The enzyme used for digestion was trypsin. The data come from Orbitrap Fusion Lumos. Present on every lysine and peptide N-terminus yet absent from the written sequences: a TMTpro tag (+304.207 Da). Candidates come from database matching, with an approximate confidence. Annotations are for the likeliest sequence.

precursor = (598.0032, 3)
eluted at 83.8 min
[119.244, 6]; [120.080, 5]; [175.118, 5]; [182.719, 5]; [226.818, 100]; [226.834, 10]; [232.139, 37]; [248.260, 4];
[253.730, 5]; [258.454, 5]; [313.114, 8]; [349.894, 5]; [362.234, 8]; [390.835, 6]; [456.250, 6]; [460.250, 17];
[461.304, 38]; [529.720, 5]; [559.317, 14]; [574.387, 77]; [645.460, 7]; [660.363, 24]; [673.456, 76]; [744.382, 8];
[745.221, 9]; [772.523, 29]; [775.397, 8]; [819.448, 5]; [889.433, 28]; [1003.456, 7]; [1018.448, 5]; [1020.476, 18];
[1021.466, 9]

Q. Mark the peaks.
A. 175.118 y1+, 232.139 y2+, 362.234 b1+, 460.250 y4+, 461.304 b2+, 559.317 y5+, 574.387 b3+, 645.460 a4+, 660.363 y6+, 673.456 b4+, 772.523 b5+, 775.397 y7+, 889.433 y8+, 1003.456 y9-NH3+, 1020.476 y9+

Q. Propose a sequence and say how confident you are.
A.
1. GVLVVMNDTVLDGR | confident

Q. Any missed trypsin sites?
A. None present.